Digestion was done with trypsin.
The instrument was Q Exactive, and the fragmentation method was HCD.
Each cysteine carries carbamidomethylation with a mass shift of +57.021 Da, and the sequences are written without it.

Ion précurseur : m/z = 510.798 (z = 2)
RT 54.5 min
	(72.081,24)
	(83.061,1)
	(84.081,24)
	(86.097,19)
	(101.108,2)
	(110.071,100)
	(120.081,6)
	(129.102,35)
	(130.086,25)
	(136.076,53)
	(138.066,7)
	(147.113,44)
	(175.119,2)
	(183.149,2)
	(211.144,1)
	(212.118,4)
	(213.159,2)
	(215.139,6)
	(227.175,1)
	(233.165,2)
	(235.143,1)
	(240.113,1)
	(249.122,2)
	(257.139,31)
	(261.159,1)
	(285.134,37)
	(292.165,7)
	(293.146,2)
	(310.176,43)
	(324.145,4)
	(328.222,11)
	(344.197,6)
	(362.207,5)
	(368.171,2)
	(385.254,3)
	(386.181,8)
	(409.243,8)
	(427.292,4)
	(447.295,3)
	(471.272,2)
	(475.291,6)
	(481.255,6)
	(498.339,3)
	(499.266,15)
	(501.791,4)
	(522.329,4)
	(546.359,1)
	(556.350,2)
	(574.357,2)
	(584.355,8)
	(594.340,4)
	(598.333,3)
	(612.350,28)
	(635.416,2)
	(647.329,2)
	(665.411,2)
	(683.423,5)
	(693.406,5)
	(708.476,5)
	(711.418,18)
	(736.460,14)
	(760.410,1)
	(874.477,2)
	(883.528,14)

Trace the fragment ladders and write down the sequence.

The precursor ion at m/z 510.798 carries charge 2+, so its neutral mass is 1019.581 Da.

y-ion series, C-terminus onward, starting at 19.018 (water plus a proton):
y1 147.113: +128.095 = K
y2 310.176: +163.063 = Y
y3 409.243: +99.067 = V
y4 522.329: +113.086 = L/I
y5 635.416: +113.087 = L/I
y6 736.460: +101.044 = T
y7 883.528: +147.068 = F
From: last y ion; to: whole peptide (MH+); difference: 137.06 = H

b ladder (N-terminus first), start = proton (1.007):
b2 285.134: +284.127 = a gap (could be F + H, in either order)
b3 386.181: +101.047 = T
b4 499.266: +113.085 = L/I
b5 612.350: +113.084 = L/I
b6 711.418: +99.068 = V
b7 874.477: +163.059 = Y
Last b -> MH+ - H2O (whole peptide): 128.10 = K

The matching peptide is HFTLLVYK; 1019.580 Da is its calculated mass. The mass differences alone cannot distinguish L from I.

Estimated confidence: confident
Fragment annotation: 72.081 imm V, 84.081 imm K-NH3, 86.097 imm L/I, 101.108 imm K, 110.071 imm H, 120.081 imm F, 129.102 y(1)-H2O, 130.086 y(1)-NH3, 136.076 imm Y, 147.113 y(1), 213.159 LV internal, 215.139 TL internal, 227.175 LL internal, 249.122 FT internal, 257.139 a(2), 285.134 b(2), 292.165 y(2)-H2O, 293.146 y(2)-NH3, 310.176 y(2), 328.222 TLL internal, 344.197 FTL-H2O internal, 362.207 FTL internal, 368.171 b(3)-H2O, 386.181 b(3), 409.243 y(3), 427.292 TLLV internal, 471.272 a(4), 475.291 FTLL internal, 481.255 b(4)-H2O, 499.266 b(4), 501.791 precursor-H2O^2+, 522.329 y(4), 584.355 a(5), 594.340 b(5)-H2O, 612.350 b(5), 635.416 y(5), 683.423 a(6), 693.406 b(6)-H2O, 711.418 b(6), 736.460 y(6), 874.477 b(7), 883.528 y(7)